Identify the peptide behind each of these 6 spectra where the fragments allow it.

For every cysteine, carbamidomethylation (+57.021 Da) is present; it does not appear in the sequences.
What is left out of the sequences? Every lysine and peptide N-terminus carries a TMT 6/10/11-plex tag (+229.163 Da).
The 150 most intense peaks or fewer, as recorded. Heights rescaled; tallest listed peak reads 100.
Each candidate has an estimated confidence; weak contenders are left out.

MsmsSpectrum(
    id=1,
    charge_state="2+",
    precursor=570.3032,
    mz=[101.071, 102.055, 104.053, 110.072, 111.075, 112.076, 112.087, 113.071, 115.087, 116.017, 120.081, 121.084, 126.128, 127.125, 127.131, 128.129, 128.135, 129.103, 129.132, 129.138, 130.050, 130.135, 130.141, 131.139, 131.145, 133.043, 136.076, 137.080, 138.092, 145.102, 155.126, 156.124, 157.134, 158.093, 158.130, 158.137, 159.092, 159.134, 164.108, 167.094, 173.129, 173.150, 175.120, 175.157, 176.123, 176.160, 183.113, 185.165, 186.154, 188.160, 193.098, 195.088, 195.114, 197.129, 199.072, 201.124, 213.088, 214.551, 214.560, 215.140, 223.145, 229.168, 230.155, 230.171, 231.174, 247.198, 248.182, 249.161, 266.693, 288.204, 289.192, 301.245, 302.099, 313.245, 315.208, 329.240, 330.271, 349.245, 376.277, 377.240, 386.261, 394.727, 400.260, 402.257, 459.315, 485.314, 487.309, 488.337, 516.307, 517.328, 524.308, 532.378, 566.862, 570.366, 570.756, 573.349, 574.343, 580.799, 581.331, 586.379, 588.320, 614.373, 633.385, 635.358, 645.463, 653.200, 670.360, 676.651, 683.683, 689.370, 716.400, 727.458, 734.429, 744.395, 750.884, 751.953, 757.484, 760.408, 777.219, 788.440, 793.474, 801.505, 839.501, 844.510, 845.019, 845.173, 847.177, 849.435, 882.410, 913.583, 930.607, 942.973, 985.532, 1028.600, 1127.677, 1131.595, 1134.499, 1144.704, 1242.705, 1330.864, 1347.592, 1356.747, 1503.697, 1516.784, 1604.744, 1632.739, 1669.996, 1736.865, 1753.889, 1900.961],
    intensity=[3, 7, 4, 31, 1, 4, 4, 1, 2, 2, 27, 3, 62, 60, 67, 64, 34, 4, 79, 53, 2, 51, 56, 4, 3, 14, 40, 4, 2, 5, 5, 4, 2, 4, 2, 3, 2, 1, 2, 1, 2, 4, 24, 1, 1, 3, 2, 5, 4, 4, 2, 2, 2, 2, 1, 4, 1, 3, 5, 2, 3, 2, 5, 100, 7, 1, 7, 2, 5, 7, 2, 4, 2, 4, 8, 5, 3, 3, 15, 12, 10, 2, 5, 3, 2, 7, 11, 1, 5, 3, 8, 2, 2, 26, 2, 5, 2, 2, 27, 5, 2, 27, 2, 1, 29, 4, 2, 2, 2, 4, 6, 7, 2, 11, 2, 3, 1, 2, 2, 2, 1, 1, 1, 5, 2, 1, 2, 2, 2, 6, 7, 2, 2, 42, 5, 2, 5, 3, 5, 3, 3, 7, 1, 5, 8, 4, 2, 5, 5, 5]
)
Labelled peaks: no assignments
Top candidate: no peptide assigned

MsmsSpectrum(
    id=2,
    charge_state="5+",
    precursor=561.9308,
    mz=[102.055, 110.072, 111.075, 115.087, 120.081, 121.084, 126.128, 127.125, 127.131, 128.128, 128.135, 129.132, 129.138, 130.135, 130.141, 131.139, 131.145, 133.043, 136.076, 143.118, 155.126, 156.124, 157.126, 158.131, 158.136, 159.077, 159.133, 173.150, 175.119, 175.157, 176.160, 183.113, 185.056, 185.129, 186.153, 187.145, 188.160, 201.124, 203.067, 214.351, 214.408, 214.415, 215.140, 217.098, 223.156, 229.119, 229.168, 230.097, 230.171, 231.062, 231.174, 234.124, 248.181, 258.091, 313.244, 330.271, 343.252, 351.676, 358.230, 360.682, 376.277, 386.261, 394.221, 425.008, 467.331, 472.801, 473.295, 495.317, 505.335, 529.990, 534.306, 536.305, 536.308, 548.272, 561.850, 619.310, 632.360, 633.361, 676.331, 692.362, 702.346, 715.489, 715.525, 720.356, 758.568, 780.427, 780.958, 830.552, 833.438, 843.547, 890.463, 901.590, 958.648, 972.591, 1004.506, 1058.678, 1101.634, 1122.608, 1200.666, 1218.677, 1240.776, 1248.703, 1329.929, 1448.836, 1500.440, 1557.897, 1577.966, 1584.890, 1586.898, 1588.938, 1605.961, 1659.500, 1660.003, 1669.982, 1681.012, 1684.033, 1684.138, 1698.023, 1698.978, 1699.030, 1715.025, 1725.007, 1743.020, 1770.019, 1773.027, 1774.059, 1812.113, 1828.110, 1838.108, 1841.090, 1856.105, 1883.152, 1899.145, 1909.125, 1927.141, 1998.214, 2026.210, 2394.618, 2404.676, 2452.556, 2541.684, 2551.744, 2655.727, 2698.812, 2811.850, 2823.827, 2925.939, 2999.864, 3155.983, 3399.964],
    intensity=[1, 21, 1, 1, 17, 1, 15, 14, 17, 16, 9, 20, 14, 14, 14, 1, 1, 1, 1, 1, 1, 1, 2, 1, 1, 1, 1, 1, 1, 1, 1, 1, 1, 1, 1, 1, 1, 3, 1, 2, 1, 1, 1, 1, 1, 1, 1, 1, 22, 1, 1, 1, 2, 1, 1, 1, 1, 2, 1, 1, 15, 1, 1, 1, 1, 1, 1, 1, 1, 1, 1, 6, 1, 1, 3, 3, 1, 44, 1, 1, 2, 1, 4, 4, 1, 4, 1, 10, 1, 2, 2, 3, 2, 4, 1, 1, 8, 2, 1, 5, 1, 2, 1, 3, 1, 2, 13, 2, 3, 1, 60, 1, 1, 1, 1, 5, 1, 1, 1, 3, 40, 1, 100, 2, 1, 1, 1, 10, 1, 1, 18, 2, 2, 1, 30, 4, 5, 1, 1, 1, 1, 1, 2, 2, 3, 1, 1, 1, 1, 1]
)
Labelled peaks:
mz,ion
376.277,y1
536.305,y2
633.361,y3
780.427,y4
358.230,b1
715.489,b2
843.547,b3
972.591,b4
1101.634,b5
1248.703,b6
1605.961,b7
1743.020,b8
1856.105,b9
1927.141,b10
2026.210,b11
1588.938,b7-NH3
1725.007,b8-H2O
1838.108,b9-H2O
1909.125,b10-H2O
1577.966,a7
1715.025,a8
1828.110,a9
1899.145,a10
1998.214,a11
185.129,internal-IA
230.097,internal-PC-CO
258.091,internal-PC
505.335,internal-FK
102.055,imm(E)
110.072,imm(H)
120.081,imm(F)
133.043,imm(C(cam))
230.171,cleaved tag
126.128,reporter ion
127.125,reporter ion
127.131,reporter ion
128.128,reporter ion
128.135,reporter ion
129.132,reporter ion
129.138,reporter ion
130.135,reporter ion
130.141,reporter ion
131.139,reporter ion
131.145,reporter ion
111.075,imm(H) M+1
121.084,imm(F) M+1
231.174,cleaved tag M+1
Top candidate: QKQEEFKHIAVFPCK, high

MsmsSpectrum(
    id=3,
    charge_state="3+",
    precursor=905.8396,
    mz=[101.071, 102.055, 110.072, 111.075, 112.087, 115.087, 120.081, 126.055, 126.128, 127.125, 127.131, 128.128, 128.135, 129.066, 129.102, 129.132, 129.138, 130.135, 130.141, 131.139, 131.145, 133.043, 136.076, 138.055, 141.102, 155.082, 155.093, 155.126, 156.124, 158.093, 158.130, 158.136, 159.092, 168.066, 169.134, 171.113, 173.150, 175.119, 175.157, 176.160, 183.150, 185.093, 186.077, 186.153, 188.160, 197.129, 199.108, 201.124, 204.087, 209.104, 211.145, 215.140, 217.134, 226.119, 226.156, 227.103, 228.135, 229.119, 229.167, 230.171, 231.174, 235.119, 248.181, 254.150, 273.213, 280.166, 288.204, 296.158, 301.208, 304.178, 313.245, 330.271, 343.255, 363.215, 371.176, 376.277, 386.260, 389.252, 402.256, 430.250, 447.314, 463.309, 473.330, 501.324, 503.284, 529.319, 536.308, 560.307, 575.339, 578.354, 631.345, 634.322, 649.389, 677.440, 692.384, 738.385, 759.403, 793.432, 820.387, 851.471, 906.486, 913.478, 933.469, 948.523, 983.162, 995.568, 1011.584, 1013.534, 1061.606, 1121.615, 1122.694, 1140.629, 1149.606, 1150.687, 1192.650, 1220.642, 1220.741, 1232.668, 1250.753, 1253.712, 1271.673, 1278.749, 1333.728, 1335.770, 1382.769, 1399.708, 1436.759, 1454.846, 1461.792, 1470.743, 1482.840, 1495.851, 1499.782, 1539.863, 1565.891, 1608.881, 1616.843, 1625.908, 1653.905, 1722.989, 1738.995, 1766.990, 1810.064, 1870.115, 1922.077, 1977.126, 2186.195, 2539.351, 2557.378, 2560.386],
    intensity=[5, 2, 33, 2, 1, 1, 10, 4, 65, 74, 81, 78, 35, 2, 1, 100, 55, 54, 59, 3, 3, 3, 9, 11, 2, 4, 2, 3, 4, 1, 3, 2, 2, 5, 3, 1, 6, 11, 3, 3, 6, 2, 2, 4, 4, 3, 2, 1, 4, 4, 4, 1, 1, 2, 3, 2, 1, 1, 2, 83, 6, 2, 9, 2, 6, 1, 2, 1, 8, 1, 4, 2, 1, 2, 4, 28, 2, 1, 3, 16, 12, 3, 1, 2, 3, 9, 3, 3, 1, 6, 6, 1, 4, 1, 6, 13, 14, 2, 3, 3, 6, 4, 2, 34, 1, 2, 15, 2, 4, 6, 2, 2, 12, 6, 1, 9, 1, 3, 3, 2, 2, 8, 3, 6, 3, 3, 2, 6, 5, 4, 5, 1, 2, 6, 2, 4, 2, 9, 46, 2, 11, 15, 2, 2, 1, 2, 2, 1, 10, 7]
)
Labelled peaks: no assignments
Top candidate: no confident match

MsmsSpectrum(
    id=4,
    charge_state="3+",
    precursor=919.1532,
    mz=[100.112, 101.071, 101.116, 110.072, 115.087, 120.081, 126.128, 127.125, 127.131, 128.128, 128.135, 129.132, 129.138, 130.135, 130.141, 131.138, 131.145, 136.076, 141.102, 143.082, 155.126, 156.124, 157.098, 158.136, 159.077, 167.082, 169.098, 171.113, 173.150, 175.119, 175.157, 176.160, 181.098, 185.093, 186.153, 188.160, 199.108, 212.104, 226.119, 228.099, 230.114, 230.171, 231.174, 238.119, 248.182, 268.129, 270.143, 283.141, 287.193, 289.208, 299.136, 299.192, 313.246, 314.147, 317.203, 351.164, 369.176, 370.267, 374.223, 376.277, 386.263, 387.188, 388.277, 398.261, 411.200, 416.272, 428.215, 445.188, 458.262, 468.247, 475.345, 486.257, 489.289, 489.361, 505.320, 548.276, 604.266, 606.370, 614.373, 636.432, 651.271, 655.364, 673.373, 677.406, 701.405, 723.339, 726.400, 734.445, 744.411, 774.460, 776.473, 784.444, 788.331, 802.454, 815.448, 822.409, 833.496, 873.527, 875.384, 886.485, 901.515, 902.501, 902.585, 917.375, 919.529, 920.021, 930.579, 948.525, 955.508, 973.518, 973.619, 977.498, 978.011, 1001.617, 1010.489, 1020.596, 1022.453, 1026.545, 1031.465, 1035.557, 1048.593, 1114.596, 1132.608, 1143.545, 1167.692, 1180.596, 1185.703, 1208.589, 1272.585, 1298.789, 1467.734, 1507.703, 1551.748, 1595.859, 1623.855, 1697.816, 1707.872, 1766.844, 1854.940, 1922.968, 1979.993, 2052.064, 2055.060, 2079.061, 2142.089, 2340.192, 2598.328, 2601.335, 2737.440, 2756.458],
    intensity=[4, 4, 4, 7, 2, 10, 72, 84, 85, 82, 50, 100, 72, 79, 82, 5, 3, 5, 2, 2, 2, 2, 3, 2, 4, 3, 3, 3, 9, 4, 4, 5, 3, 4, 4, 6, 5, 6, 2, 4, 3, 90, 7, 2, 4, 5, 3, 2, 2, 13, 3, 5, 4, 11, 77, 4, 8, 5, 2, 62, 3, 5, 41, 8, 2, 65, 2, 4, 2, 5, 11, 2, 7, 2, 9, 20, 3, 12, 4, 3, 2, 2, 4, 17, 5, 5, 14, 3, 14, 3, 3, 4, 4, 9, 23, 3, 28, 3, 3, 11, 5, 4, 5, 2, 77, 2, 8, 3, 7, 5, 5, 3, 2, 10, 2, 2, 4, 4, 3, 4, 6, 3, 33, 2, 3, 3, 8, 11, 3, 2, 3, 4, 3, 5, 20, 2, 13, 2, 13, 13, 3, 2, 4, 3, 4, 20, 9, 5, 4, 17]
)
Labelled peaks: no assignments
Top candidate: no reliable match

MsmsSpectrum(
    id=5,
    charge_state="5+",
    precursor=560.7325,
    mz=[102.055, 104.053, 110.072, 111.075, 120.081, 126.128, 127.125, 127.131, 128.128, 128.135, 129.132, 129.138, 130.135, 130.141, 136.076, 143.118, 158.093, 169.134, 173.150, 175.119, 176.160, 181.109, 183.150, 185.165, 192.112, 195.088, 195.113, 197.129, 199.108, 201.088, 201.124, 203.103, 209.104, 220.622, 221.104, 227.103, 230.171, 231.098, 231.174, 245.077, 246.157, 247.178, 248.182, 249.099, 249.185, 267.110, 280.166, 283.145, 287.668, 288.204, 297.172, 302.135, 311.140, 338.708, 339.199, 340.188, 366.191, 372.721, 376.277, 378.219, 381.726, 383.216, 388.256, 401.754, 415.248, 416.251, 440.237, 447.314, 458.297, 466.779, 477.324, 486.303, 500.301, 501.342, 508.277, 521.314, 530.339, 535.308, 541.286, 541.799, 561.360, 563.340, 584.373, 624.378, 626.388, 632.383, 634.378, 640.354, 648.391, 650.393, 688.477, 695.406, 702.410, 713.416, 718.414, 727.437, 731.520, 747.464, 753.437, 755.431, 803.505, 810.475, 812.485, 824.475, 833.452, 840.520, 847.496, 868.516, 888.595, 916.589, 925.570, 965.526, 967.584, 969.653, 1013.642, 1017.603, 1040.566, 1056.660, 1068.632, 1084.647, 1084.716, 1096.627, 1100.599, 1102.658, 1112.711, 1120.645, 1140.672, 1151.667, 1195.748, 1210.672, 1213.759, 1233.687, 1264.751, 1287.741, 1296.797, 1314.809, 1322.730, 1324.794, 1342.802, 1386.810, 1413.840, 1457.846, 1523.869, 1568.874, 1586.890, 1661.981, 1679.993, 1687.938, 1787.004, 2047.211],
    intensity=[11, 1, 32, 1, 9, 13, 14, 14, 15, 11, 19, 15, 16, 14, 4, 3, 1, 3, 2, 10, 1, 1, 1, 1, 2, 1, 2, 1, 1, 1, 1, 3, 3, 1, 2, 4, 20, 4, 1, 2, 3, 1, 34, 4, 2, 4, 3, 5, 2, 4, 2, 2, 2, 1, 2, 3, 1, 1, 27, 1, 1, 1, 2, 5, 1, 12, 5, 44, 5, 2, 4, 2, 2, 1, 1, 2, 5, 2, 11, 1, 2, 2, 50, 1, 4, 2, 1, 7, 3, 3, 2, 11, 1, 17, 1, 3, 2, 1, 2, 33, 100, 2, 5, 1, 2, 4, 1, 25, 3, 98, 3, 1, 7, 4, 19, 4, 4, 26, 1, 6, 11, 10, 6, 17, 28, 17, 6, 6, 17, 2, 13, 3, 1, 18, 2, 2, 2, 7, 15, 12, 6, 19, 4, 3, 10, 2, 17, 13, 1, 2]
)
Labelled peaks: no assignments
Top candidate: unknown

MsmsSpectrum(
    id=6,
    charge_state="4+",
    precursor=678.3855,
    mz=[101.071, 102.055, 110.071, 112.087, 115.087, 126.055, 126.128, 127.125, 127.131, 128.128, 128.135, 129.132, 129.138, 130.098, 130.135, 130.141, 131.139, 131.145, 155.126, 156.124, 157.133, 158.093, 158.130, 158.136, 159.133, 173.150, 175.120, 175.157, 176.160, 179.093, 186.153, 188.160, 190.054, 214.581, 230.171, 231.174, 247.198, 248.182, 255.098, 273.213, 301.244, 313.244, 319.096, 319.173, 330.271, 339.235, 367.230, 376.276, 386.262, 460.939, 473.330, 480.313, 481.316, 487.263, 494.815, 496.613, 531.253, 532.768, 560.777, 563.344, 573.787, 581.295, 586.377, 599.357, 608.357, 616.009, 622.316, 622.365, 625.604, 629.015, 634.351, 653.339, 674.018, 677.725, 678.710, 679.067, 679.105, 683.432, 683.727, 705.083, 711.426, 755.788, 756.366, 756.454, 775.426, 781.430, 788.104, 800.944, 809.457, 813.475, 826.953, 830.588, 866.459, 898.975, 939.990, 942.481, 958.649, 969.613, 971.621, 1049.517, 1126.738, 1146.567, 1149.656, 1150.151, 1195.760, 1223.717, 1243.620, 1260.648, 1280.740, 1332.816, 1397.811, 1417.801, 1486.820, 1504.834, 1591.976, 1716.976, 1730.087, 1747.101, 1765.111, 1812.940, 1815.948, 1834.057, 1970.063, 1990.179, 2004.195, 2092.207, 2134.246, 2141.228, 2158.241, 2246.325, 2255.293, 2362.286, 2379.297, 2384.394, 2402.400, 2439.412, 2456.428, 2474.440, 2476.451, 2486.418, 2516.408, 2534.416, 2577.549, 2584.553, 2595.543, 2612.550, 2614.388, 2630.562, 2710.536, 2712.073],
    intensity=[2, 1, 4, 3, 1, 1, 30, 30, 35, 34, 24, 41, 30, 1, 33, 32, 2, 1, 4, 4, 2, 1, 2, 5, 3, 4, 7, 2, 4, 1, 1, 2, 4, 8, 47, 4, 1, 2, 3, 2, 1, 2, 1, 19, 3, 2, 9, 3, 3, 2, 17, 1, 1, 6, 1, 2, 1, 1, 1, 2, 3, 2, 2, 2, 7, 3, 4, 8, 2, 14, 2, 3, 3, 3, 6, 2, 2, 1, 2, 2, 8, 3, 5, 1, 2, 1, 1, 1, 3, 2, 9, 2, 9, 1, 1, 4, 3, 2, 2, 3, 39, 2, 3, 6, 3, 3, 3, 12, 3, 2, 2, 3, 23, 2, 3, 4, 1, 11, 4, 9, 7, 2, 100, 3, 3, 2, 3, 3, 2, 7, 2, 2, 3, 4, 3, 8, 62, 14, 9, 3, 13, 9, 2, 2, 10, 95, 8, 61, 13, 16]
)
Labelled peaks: no assignments
Top candidate: none found

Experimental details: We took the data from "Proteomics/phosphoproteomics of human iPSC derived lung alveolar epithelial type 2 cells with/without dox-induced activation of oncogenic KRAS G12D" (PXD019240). Taxonomy: Homo sapiens. The peptides come from proteins digested with trypsin. Mass spectrometer: Q Exactive HF-X. Charge deconvolution was applied to those fragments whose charge was readable.